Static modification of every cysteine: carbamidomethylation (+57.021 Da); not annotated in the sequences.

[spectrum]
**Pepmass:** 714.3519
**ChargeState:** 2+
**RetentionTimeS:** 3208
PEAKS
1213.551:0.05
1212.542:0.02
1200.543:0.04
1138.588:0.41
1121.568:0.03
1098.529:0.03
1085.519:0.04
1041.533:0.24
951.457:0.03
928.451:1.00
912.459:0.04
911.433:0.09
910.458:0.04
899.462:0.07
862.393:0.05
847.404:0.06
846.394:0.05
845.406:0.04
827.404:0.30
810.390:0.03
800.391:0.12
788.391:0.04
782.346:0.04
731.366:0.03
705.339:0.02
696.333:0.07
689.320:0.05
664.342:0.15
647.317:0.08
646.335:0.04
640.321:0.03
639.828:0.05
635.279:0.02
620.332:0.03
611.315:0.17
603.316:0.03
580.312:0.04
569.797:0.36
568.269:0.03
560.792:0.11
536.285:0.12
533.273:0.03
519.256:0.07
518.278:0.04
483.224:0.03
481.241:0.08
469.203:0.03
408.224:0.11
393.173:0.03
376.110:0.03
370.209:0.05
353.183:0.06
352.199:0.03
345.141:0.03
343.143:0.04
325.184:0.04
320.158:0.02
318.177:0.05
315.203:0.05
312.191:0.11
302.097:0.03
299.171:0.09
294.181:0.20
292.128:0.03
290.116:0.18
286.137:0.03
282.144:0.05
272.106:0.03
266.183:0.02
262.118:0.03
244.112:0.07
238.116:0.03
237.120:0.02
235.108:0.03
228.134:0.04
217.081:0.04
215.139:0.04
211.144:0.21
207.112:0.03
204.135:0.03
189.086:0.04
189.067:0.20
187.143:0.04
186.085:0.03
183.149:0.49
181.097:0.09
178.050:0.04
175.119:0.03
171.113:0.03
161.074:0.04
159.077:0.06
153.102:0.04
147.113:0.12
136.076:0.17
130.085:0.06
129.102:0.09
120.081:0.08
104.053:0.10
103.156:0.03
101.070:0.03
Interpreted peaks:
y1 +K 147.113
y2 +F 294.181
y3 +N 408.224
y4 +Q 536.285
y5 +Q 664.342
y6 +Y 827.404
y7 +T 928.451
y8 +I 1041.533
y9 +P 1138.588
y9++ 569.797
b2 +MG 189.067
b3 +T 290.116
y1-H2O 129.102
y1-NH3 130.085
y4-NH3 519.256
y5-NH3 647.317
y7-NH3 911.433
y9-NH3 1121.568
y9-H2O++ 560.792
y10-H2O++ 611.315
y11-H2O++ 639.828
y11-NH3++ 640.321
b3-H2O 272.106
a2 161.074
a3 262.118
GT internal 159.077
PI-CO internal 183.149
IT-CO internal 187.143
PI internal 211.144
IT internal 215.139
YQ internal 292.128
TPI internal 312.191
TYQ internal 393.173
PITYQ internal 603.316
imm. Q 101.070
imm. M 104.053
imm. F 120.081
imm. Y 136.076
Suggested sequence: MGTPITYQQNFK
Estimated confidence: 0.99
Modifications: none
Formula: C64H98N16O19S
Monoisotopic mass: 1426.6915 Da
Mass error: -1.6 ppm
Explained intensity: 69%
Backbone bonds with an ion: 10 of 11
Neutral mass: 1426.689 Da
Stretches of unproven order: M1-G2

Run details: Biological source: Segatella baroniae B14. Sample conditions: strain: B14; material: cells; medium: M2-B. Cleaved with trypsin. How were the spectra acquired? On Q Exactive HF, using HCD.